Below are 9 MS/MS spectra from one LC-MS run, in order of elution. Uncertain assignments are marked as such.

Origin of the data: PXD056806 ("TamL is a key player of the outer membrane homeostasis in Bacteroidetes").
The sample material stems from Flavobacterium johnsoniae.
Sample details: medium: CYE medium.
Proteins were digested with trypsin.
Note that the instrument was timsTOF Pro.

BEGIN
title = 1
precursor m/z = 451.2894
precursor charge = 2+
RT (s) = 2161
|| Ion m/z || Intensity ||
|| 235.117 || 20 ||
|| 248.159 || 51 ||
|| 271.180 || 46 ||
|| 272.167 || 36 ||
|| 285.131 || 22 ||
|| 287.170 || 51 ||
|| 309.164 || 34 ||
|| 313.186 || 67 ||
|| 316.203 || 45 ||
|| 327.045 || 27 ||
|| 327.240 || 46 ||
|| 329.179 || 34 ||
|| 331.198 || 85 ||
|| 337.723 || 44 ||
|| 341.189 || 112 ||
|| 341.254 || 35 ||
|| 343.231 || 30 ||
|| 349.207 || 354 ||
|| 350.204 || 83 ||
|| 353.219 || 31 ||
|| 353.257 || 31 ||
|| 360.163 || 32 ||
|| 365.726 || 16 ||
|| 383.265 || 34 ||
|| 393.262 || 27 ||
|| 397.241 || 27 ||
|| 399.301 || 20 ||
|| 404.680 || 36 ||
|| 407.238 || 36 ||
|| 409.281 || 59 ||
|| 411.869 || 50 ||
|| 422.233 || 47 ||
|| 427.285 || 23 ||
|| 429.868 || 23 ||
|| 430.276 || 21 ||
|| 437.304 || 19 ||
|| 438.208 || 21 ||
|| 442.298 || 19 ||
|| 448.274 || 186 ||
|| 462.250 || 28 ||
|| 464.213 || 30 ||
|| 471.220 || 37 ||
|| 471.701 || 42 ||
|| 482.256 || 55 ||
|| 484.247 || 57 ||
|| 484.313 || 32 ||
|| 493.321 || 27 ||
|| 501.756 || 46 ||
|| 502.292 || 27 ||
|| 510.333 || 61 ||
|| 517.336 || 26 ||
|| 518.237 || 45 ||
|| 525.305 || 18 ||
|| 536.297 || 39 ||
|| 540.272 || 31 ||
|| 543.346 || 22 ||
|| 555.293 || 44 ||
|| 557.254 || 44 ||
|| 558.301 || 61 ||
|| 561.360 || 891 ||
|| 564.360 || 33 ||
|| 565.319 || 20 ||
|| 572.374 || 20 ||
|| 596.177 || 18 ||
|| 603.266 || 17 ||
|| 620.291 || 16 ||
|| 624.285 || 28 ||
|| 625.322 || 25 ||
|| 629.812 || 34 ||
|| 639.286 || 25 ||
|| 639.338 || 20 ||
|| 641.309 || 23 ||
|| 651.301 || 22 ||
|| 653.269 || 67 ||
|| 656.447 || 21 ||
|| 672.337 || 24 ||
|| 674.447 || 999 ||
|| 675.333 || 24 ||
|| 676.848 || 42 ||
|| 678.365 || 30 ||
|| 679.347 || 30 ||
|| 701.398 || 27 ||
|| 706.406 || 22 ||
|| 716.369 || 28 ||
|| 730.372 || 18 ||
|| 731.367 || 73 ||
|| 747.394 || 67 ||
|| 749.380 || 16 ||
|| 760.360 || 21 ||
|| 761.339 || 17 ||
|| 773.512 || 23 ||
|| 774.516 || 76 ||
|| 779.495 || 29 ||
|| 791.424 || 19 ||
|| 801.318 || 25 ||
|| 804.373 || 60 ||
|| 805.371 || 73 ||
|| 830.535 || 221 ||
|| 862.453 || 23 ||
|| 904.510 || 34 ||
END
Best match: AGVIIVTTK [confident]
Explained intensity: 48%
Backbone bonds with an ion: 7 of 8
Taxon: Flavobacterium johnsoniae
Order not fixed by the main ion series: T8-K9
Explained peaks: 248.159 -> y2; 331.198 -> y3-H2O; 337.723 -> y6 2+; 349.207 -> y3; 383.265 -> int GVII; 448.274 -> y4; 543.346 -> y5-H2O; 561.360 -> y5; 674.447 -> y6; 773.512 -> y7; 830.535 -> y8

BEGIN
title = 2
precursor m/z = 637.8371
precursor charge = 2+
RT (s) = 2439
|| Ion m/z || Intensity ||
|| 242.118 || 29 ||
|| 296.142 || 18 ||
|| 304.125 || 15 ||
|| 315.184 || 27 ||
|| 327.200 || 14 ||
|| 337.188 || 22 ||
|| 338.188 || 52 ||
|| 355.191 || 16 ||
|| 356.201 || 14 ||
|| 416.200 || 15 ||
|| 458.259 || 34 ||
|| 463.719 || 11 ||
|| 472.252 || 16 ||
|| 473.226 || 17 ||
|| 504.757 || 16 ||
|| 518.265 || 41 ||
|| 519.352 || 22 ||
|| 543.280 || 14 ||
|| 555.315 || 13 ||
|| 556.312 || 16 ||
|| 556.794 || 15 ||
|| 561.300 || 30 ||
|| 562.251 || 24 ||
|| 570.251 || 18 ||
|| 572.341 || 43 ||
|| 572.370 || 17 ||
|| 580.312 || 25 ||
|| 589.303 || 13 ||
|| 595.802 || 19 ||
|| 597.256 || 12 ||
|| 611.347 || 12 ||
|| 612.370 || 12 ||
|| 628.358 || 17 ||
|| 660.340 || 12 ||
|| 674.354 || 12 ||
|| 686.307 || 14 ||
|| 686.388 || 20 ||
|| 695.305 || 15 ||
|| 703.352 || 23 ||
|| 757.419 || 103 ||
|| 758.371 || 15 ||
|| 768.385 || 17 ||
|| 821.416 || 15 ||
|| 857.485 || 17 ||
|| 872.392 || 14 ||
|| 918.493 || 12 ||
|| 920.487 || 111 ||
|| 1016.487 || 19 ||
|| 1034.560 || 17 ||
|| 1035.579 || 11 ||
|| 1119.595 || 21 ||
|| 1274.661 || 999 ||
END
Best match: PGSIYANPNTLK [leaning]
Explained peaks: 242.118 -> b3; 337.188 -> b4-H2O; 355.191 -> b4; 458.259 -> y4-NH3; 518.265 -> b5; 555.315 -> y5-NH3; 572.341 -> y5; 580.312 -> y11-H2O 2+; 589.303 -> b6; 686.307 -> b7-NH3; 686.388 -> y6; 703.352 -> b7; 757.419 -> y7; 920.487 -> y8

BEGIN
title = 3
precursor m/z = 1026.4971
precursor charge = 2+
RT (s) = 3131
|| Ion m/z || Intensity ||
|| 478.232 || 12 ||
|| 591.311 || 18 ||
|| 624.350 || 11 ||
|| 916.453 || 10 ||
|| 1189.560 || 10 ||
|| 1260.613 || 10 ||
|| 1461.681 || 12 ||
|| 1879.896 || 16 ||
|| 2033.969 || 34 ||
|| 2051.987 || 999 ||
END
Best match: TAYAALSNAC[+57.0215]LYEGTYRK [fairly confident]
Explained intensity: 97%
Backbone bonds with an ion: 7 of 17
Order not fixed by the main ion series: T1-A2, Y3-A5, S7-N8, C10-L11, Y12-E13, G14-K18
Explained peaks: 478.232 -> b5; 591.311 -> b6; 624.350 -> y5; 916.453 -> y7; 1189.560 -> y9; 1260.613 -> y10; 1461.681 -> y12; 1879.896 -> y16; 2051.987 -> parent

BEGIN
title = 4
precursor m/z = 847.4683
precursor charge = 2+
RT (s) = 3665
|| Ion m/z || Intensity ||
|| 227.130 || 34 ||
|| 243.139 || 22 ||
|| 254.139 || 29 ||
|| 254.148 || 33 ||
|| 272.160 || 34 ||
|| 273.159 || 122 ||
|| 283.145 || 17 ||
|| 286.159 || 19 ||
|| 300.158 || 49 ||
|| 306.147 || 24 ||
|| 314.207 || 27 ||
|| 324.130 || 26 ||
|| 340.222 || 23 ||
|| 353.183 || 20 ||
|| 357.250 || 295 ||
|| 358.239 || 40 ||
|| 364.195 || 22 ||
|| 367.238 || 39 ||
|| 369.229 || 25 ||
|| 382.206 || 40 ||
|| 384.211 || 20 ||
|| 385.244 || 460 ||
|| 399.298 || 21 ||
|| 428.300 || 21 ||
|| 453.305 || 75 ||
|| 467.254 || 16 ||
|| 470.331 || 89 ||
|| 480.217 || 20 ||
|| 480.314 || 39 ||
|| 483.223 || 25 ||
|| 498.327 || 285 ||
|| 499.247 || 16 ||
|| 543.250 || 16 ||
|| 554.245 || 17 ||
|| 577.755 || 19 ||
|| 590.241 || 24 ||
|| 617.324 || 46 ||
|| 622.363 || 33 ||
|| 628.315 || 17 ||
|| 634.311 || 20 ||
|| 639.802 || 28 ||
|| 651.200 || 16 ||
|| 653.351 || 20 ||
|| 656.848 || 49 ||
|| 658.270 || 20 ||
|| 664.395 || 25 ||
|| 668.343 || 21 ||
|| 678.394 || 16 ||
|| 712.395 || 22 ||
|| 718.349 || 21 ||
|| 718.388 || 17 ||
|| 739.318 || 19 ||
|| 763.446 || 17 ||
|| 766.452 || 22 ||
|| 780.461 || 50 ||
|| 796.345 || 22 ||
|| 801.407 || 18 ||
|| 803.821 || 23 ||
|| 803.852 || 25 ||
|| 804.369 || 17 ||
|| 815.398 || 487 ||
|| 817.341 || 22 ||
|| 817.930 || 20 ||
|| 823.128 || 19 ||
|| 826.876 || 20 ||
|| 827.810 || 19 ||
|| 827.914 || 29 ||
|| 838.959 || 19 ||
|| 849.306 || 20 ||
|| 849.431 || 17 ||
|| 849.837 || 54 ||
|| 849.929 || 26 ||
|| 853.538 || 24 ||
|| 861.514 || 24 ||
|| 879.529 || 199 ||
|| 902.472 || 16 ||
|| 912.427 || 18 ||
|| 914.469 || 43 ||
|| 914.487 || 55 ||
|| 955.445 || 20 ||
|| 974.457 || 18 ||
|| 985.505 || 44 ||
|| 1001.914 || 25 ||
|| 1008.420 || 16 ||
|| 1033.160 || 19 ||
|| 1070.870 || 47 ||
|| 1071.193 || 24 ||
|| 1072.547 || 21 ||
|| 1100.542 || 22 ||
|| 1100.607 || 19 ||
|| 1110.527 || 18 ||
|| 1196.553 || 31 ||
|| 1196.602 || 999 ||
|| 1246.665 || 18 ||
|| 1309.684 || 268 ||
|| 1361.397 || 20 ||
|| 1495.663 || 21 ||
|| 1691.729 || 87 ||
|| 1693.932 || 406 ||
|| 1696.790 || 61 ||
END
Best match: ASLILPNAVPTGNSSPR [fairly confident]
Explained intensity: 58%
Backbone bonds with an ion: 7 of 16
Taxon: Flavobacterium johnsoniae
Order not fixed by the main ion series: A1-L3, P6-N7, T11-R17
Explained peaks: 254.148 -> b3-H2O; 272.160 -> b3; 314.207 -> int SLI; 357.250 -> a4; 382.206 -> int PNAV; 385.244 -> b4; 470.331 -> a5; 480.314 -> b5-H2O; 498.327 -> b5; 543.250 -> y5-NH3; 718.349 -> y7; 780.461 -> b8; 815.398 -> y8; 838.959 -> parent-NH3 2+; 861.514 -> b9-H2O; 879.529 -> b9; 914.469 -> y9; 985.505 -> y10; 1196.602 -> y12; 1309.684 -> y13

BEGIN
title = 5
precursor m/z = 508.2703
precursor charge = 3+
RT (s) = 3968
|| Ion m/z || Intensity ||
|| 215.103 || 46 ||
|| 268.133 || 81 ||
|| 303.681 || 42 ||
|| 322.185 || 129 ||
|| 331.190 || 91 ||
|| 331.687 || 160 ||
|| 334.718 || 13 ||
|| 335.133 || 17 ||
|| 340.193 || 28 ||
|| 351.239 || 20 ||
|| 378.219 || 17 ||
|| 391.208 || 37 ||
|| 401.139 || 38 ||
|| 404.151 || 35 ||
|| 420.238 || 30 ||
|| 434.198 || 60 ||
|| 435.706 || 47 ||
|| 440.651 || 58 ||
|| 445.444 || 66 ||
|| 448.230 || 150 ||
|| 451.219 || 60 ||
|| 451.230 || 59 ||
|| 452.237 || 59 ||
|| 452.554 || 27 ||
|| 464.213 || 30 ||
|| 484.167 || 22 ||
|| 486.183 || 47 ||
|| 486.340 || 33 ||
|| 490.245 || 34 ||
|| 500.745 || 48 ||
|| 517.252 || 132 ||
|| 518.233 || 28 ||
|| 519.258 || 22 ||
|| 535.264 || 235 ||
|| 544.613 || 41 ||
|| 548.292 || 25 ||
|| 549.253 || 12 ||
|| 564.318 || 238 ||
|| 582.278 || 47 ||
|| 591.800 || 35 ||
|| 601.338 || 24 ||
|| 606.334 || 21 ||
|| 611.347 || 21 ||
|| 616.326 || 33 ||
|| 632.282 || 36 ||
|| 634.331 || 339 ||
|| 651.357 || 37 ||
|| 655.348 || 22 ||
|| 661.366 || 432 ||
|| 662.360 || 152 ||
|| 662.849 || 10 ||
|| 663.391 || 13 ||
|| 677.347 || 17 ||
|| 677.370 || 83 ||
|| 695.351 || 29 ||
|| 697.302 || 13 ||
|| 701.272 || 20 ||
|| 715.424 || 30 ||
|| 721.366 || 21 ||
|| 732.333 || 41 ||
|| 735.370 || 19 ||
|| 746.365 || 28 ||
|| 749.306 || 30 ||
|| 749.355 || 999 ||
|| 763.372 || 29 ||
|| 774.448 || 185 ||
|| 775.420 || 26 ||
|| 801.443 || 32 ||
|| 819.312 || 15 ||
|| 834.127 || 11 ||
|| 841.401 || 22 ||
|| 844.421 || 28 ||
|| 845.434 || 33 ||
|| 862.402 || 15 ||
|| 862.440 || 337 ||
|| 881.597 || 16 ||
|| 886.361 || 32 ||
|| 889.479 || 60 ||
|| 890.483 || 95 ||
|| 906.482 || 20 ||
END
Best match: RQYSVDLPIEFR [confident]
Explained intensity: 65%
Backbone bonds with an ion: 8 of 11
Order not fixed by the main ion series: R1-Y3, F11-R12
Explained peaks: 215.103 -> int VD; 268.133 -> b4 2+; 322.185 -> y2; 331.190 -> y5 2+; 420.238 -> a3; 434.198 -> y3-NH3; 448.230 -> b3; 451.230 -> y3; 517.252 -> b4-H2O; 518.233 -> b4-NH3; 535.264 -> b4; 564.318 -> y4; 606.334 -> a5; 616.326 -> b5-H2O; 634.331 -> b5; 661.366 -> y5; 721.366 -> a6; 732.333 -> b6-NH3; 749.355 -> b6; 774.448 -> y6; 844.421 -> b7-H2O; 862.440 -> b7; 889.479 -> y7

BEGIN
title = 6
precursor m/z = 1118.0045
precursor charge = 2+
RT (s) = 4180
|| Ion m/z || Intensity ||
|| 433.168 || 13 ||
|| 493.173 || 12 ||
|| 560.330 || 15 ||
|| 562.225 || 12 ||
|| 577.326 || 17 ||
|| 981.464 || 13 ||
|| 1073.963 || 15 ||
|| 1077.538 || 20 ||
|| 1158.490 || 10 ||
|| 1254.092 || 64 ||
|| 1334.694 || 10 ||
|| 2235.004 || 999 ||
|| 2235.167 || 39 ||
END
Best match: TSSGSGSGFFDQHFSQ[+0.9840]PFSVK [tentative]
Explained peaks: 577.326 -> y5; 1077.538 -> y9; 1158.490 -> b12; 2235.004 -> parent

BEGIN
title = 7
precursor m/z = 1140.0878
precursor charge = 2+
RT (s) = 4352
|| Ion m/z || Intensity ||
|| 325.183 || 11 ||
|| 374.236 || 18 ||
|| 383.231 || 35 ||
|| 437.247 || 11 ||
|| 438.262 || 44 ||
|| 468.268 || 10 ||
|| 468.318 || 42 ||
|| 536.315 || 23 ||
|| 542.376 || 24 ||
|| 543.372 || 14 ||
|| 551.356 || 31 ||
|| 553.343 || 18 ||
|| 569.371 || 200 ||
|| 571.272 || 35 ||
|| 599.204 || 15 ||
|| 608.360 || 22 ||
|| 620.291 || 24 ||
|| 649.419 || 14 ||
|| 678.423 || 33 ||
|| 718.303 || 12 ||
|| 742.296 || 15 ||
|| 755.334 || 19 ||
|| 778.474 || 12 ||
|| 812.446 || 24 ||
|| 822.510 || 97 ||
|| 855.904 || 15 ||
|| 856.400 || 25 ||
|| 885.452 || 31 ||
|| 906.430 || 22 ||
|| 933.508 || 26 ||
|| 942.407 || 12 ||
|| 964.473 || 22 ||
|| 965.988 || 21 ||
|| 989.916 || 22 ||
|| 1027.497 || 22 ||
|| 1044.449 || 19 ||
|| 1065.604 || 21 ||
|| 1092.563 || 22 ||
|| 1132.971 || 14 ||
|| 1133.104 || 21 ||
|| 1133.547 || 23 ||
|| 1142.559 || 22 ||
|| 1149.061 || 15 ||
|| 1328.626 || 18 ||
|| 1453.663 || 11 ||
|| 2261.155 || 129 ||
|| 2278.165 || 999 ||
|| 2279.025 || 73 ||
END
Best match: LLQLTPGVQ[+0.9840]NSGDANGYLYVR [tentative]; alternatively LLQLTPGVQNSGDAN[+0.9840]GYLYVR [doubtful]
The doubt is over which residue is modified.
Explained peaks under the best match: 437.247 -> y3; 468.318 -> b4; 551.356 -> b5-H2O; 569.371 -> b5; 822.510 -> b8; 855.904 -> y16 2+; 856.400 -> y16 2+ M+1; 906.430 -> y17 2+; 1065.604 -> b10; 1328.626 -> y12

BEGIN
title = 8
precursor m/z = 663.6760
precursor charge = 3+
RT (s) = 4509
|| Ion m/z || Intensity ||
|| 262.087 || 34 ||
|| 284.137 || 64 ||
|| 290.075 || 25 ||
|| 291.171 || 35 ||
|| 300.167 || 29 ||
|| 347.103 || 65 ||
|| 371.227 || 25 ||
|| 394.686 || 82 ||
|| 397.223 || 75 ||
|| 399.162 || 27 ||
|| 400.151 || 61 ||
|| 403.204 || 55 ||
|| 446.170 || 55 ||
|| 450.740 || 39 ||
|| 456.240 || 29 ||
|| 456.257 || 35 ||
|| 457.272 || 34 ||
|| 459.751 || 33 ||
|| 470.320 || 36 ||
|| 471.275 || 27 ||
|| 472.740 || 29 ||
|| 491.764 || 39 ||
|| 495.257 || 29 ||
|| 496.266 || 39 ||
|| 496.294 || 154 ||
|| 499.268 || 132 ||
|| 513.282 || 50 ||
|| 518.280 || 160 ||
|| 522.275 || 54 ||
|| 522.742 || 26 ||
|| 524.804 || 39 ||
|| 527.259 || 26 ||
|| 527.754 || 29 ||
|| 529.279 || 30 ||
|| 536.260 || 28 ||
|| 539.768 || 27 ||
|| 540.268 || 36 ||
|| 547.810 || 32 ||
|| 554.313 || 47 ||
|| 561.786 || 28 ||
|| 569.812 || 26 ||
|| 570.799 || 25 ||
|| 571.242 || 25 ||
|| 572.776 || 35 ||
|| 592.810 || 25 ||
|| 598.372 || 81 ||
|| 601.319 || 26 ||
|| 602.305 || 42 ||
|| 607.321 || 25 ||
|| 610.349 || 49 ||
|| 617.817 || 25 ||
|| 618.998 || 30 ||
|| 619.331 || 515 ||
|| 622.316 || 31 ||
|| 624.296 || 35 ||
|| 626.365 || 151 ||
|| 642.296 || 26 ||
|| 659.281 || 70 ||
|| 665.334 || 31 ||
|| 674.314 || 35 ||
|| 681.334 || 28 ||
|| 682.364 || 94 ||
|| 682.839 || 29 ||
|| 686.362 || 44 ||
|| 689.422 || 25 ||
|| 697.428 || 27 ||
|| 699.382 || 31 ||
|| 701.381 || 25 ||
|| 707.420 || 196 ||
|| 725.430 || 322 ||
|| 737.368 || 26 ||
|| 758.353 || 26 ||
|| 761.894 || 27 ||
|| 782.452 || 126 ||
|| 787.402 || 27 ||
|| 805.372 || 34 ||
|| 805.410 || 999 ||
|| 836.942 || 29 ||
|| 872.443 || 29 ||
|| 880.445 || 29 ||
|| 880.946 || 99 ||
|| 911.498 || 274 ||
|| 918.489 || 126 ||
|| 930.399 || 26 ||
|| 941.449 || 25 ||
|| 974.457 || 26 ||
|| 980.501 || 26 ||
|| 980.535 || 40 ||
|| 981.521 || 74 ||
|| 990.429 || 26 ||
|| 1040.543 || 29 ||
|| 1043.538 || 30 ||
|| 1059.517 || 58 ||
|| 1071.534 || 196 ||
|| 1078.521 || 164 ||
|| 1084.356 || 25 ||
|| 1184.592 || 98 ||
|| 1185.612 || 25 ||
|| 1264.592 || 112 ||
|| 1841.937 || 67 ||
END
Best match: KTPWLVGEC[+57.0215]IWTEELK [confident]
Explained intensity: 65%
Backbone bonds with an ion: 10 of 15
Taxon: Flavobacterium johnsoniae
Order not fixed by the main ion series: K1-T2, P3-W4, E13-K16
Explained peaks: 284.137 -> int PW; 347.103 -> int GEC[+57.0215]; 371.227 -> y3-H2O; 397.223 -> int PWL; 403.204 -> y6 2+; 446.170 -> int VGEC[+57.0215]; 450.740 -> y7-H2O 2+; 456.257 -> b8 2+; 459.751 -> y7 2+; 496.294 -> int PWLV; 513.282 -> b4; 518.280 -> y4; 527.259 -> b9-H2O 2+; 527.754 -> b9-NH3 2+; 536.260 -> b9 2+; 539.768 -> y8 2+; 540.268 -> y8 2+ M+1; 592.810 -> b10 2+; 598.372 -> a5; 601.319 -> y5-H2O; 602.305 -> y5-NH3; 619.331 -> y5; 624.296 -> y10-NH3 2+; 626.365 -> b5; 707.420 -> b6-H2O; 725.430 -> b6; 782.452 -> b7; 787.402 -> y6-H2O; 805.410 -> y6; 880.445 -> y14 2+; 911.498 -> b8; 918.489 -> y7; 1043.538 -> a9; 1071.534 -> b9; 1078.521 -> y8; 1184.592 -> b10; 1264.592 -> y10

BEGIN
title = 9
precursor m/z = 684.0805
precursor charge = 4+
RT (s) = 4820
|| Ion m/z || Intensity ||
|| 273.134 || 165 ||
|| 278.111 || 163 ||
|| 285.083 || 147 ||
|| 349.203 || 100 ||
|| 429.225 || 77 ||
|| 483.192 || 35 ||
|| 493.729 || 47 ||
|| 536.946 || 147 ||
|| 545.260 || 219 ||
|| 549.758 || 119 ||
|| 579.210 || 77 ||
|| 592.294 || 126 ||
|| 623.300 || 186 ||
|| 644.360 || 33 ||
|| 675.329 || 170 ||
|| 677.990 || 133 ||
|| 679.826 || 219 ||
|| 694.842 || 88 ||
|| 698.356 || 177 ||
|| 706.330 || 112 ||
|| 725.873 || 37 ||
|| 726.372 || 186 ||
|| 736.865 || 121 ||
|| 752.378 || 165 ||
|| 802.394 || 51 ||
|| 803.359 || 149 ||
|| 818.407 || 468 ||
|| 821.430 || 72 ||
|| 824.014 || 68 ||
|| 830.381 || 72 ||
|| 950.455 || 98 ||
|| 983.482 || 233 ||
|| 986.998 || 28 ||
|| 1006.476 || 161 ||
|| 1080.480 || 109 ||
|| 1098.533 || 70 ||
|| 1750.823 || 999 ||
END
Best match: KNYYHKPVASFNWDYN[+0.9840]INETTK [leaning]; alternatively KNYYHKPVASFNWDYNINETTK selected as M+1 [doubtful]
Either deamidation, or the instrument picked a heavier isotope.
Explained peaks under the best match: 349.203 -> y3; 429.225 -> int YHK; 549.758 -> y9 2+; 592.294 -> y5; 679.826 -> parent-NH3 4+; 706.330 -> b5; 802.394 -> y7-H2O; 818.407 -> b13 2+; 950.455 -> y16 2+; 983.482 -> y8; 1080.480 -> y9-H2O; 1750.823 -> b14